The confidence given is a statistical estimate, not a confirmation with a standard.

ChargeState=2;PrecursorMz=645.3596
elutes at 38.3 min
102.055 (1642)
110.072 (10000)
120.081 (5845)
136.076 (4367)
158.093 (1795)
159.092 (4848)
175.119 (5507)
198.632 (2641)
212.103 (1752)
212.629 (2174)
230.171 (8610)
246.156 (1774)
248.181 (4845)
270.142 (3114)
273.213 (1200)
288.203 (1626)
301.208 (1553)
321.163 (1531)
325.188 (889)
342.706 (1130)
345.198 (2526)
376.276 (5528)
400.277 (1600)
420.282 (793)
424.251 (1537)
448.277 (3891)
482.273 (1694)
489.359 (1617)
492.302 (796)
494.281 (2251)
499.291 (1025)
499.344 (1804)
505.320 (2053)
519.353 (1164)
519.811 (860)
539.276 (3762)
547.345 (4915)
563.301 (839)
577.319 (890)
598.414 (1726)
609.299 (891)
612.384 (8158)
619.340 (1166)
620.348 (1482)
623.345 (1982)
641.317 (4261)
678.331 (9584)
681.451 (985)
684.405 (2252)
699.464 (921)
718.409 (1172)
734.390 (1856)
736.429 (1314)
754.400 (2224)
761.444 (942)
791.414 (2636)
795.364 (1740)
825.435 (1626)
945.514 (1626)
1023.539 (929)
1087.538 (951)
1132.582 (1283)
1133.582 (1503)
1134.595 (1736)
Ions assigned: [(175.119, "y1"), (288.203, "y2"), (612.384, "y5"), (945.514, "y8"), (345.198, "b1"), (563.301, "b3"), (678.331, "b4"), (791.414, "b5"), (158.093, "y1-NH3"), (482.273, "y4-NH3"), (325.188, "IPN internal"), (120.081, "imm(F)"), (230.171, "intact tag")]
Best candidate: (tmt)-DFADIPNLR - 99%
Molecular formula: C55[13C]4H93N14[15N]O17
Precursor error: +5.3 ppm
Matched intensity: 32%
Backbone bonds with an ion: 6 of 8
Species: Homo sapiens
Observed mass: 1288.705 Da
Order not shown by the fragments: F2-A3, P6-N7
Probable co-eluting peptide: (tmt)-AFVHWYVGEGM(ox)EEGEFSEAR/4 at m/z 644.55, with y2 246.156, b2 448.277, b3 547.345, y5 609.299, b4 684.405, y7 795.364

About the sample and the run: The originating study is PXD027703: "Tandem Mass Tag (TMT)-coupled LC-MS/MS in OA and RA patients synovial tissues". Species sampled: Homo sapiens. Conditions of this sample: run type: fraction series; material: synovial tissue; mixed groups: rheumatoid arthritis pools and osteoarthritis pools; extract: high pH reversed-phase peptide fraction. The peptides result from digestion with trypsin. The mass spectrometer used was Q Exactive, with HCD as the fragmentation method.